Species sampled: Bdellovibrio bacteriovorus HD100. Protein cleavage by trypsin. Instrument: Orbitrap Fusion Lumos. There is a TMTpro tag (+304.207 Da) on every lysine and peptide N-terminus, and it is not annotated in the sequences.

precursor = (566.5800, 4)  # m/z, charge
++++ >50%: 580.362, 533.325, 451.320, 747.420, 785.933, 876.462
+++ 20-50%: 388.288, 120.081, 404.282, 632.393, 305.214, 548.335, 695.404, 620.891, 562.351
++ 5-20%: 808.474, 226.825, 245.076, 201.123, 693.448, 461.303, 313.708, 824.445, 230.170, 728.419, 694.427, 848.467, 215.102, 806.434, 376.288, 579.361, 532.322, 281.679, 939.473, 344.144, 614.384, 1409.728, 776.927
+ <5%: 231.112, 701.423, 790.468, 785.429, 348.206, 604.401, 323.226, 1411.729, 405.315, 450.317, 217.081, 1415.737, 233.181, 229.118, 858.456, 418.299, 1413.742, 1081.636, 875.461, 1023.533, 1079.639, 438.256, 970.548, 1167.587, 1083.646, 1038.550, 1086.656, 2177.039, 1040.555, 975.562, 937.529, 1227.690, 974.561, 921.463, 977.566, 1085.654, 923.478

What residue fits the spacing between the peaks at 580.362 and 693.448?
The difference is 113.086, which corresponds to leucine or isoleucine (L/I), residue mass 113.084.

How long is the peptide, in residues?
Residue count: 11.

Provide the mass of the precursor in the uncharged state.
M = (m/z − 1.00728) × 4 = 2262.291 Da.

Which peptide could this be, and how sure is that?
VEVDEFKDLEK - very strong, 99%

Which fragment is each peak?
120.081 (imm F), 201.123 (internal EV-CO), 215.102 (internal VD), 217.081 (internal DE-CO), 229.118 (internal EV), 245.076 (internal DE), 281.679 (y2-H2O^2), 305.214 (whole tag), 344.144 (internal EVD), 376.288 (a1), 404.282 (b1), 451.320 (y1), 533.325 (b2), 548.335 (internal KD), 562.351 (y2-H2O), 580.362 (y2), 604.401 (a3), 614.384 (b3-H2O), 620.891 (y5^2), 632.393 (b3), 693.448 (y3), 694.427 (y6^2), 695.404 (internal FKD), 728.419 (b7^2), 747.420 (b4), 776.927 (b8-H2O^2), 785.933 (b8^2), 790.468 (y4-H2O), 808.474 (y4), 824.445 (internal DEFK), 848.467 (a5), 858.456 (b5-H2O), 876.462 (b5), 1023.533 (b6)

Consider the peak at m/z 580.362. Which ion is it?
The peak at m/z 580.362 is the ion y2, which here means the last 2 residues (EK), charge 1+.

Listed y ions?
y1, y2, y3, y4, y5 and y6.

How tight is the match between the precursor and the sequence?
Calculated m/z 566.5805 implies an error of -0.9 ppm.